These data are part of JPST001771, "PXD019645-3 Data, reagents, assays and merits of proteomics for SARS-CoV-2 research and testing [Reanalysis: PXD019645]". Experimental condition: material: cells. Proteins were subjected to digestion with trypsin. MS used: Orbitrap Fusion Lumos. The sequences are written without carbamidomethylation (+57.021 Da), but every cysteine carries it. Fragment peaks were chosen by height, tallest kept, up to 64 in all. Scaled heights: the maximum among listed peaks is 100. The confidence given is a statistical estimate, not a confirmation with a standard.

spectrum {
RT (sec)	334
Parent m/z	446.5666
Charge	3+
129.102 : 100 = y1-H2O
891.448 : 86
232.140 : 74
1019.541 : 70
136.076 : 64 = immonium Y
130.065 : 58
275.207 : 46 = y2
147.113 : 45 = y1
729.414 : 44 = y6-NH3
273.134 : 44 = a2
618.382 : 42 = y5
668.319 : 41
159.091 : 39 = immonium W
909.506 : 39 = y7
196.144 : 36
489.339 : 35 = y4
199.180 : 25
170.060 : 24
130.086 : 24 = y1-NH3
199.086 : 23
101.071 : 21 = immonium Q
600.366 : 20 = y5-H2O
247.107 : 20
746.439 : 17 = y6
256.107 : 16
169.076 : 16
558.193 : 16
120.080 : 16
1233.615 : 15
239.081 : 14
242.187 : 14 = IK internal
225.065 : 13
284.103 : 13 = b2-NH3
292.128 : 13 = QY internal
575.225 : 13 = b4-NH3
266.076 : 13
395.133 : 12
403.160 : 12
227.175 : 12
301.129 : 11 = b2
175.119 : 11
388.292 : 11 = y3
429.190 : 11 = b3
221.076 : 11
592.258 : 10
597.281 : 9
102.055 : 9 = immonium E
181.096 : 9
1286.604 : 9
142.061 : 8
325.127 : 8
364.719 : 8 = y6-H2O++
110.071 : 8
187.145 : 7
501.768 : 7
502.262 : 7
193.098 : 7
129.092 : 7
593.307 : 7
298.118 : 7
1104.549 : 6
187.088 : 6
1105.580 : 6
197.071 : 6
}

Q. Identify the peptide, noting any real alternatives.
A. NWQYQETIKK
Confidence: 0.99

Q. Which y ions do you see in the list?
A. y1, y2, y3, y4, y5, y6 and y7.

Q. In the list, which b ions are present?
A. b2 and b3.